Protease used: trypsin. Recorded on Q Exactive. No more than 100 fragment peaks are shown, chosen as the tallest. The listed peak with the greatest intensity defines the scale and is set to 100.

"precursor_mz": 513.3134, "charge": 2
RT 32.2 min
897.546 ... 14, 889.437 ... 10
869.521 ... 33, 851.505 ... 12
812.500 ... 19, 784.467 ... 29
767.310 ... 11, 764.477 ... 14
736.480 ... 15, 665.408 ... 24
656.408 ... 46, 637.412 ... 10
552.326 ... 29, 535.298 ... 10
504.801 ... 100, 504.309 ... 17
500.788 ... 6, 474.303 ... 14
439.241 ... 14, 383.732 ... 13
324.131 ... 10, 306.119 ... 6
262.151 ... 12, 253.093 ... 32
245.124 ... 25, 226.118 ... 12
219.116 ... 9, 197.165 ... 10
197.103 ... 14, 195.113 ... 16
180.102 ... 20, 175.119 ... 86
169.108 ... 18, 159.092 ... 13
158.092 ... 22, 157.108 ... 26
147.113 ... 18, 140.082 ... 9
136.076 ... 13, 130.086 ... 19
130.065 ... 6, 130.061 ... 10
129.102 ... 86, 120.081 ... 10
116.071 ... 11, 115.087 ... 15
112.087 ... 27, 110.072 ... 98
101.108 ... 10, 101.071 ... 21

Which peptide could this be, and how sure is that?
RGPQLIVSR
Confidence: high
Other candidates: n/a

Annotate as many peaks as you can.
175.119: y1, 262.151: y2, 474.303: y4, 812.500: y7, 869.521: y8, 439.241: b4, 552.326: b5, 665.408: b6, 764.477: b7, 851.505: b8, 157.108: y1-H2O, 158.092: y1-NH3, 245.124: y2-NH3, 197.103: b2-NH3, 535.298: b5-NH3, 637.412: a6, 736.480: a7, 504.309: precursor-H2O++, 504.801: precursor-NH3++, 101.071: imm. Q, 112.087: imm. R-NH3

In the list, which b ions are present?
b4, b5, b6, b7 and b8.

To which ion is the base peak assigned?
m/z 504.801 represents precursor-NH3++, namely the whole peptide after loss of ammonia.

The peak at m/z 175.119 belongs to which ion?
Ion: y1. m/z: 175.119. Corresponds to the last residue (R), charge 1+.

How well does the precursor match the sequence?
-1.9 ppm, based on a calculated m/z of 513.3144.